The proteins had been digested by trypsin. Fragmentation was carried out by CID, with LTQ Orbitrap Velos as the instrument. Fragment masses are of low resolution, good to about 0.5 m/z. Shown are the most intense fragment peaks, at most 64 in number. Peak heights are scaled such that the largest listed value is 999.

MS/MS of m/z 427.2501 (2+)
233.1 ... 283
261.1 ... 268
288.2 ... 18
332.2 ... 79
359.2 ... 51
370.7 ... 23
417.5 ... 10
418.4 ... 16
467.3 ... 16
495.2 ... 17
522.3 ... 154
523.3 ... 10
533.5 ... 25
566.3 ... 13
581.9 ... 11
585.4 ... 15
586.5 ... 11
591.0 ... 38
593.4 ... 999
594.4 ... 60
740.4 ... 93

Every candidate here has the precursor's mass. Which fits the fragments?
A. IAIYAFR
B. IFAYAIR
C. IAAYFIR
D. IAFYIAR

IFAYAIR (B). b and y ions matched in the spectrum: 2 for A, 10 for B, 4 for C and 6 for D.

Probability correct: 0.99
Interpreted peaks: 233.1 -> a2, 261.1 -> b2, 288.2 -> y2, 332.2 -> b3, 359.2 -> y3, 370.7 -> y6^2, 495.2 -> b4, 522.3 -> y4, 523.3 -> y4 13C, 566.3 -> b5, 593.4 -> y5, 594.4 -> y5 13C, 740.4 -> y6